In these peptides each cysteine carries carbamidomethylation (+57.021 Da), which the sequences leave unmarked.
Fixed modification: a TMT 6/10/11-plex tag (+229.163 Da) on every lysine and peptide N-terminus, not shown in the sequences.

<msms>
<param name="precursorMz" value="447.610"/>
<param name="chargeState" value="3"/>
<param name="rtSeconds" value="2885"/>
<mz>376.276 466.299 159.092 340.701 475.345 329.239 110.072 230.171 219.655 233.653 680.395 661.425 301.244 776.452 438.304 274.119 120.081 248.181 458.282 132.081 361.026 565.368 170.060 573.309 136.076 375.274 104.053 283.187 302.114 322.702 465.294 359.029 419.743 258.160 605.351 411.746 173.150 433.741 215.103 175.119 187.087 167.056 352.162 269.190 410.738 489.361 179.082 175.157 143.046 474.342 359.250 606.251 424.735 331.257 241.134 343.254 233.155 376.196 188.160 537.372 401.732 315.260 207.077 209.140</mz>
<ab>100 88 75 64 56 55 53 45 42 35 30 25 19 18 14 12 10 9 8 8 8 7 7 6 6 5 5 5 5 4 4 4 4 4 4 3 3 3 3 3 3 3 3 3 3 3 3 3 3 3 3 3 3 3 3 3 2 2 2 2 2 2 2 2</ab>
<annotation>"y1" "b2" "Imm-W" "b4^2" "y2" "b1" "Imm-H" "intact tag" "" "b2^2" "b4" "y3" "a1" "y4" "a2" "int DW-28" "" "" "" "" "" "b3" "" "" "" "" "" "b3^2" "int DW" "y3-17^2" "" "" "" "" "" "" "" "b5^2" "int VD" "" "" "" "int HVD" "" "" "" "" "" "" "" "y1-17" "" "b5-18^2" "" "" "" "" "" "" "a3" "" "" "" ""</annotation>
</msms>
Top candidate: VHVDWVK
Chance of being right: 99%
Alternative assignments: none
Formula: C58[13C]8H103N13[15N]2O14
Backbone bonds with an ion: 6 of 6
Protein match: Adenylyl cyclase-associated protein (CAP1, I3K7S3)
Taxon: Oreochromis niloticus
Neutral mass: 1339.808 Da

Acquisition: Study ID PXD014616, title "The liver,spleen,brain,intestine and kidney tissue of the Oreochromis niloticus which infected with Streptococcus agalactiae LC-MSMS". Taxonomy: Oreochromis niloticus niloticus. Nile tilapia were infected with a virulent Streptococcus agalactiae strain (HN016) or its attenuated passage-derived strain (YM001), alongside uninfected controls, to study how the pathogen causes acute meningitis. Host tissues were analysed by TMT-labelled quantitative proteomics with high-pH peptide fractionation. Experimental condition: fraction: 5. Enzyme used for proteolysis: trypsin. Data were collected with HCD fragmentation on Q Exactive.